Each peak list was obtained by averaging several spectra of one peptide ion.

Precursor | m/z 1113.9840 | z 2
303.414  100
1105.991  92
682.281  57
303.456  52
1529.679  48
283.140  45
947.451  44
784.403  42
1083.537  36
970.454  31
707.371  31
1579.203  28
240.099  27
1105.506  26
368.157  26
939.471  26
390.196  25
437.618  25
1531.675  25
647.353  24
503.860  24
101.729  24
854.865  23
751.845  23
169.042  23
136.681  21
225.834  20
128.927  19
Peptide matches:
1) Q[Gln->pyro-Glu]QQENAGEM[Oxidation]ELADLEGFYR [0.90]
PTMs: cyclisation to pyroglutamate on Q1 and oxidation on M9; Backbone bonds with an ion: 4 of 18; Protein match: Arginine--tRNA ligase (argS, P11875); Position in protein: 176-194; Organism: Escherichia coli
Matched peaks: 784.403: y_6 | 240.099: b_2 | 368.157: b_3 | 682.281: b_6

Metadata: The sample material stems from Escherichia coli. The method of fragmentation was HCD.